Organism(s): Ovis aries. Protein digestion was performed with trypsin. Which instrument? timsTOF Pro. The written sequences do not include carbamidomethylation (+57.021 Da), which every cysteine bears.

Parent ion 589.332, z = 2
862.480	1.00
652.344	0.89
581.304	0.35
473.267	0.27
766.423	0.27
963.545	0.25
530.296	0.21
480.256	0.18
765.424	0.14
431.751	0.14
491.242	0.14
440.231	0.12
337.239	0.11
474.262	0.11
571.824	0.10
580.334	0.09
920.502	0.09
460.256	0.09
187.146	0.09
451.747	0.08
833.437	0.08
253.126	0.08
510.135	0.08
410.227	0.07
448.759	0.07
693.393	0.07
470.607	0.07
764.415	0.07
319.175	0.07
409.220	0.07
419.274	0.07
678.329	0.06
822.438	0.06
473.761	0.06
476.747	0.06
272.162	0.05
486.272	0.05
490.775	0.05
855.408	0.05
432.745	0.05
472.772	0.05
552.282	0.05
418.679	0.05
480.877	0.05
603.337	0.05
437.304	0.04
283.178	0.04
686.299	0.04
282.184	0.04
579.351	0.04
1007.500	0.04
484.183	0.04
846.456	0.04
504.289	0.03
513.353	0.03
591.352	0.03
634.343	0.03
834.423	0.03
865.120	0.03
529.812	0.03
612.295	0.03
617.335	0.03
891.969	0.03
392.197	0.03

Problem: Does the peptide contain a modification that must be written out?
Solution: No, nothing to report.

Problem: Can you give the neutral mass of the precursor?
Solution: Evaluating 2 × (m/z − 1.00728) gives 1176.649 Da.

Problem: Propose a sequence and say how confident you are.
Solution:
1. TLTPIATAYAR (prob. 0.99)

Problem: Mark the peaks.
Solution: 862.480 y8, 652.344 y6, 581.304 y5, 473.267 y9-H2O 2+, 530.296 y10-NH3 2+, 480.256 y4, 765.424 y7, 431.751 y8 2+, 580.334 parent-H2O 2+, 187.146 a2, 409.220 y3, 473.761 y9-NH3 2+, 282.184 PIA internal, 579.351 b6-H2O, 634.343 y6-H2O, 529.812 y10-H2O 2+, 617.335 PIATAY internal, 392.197 y3-NH3

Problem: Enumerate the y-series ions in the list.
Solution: y3, y4, y5, y6, y7 and y8.

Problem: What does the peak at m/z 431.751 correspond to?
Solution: For m/z 431.751, the assignment is y8 2+: the last 8 residues (PIATAYAR), charge 2+.

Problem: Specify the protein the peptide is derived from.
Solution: 5-aminoimidazole-4-carboxamide ribonucleotide formyltransferase/IMP cyclohydrolase (ATIC, A0AC11CLN4), residues 295 to 305 (shared; other genes: 1).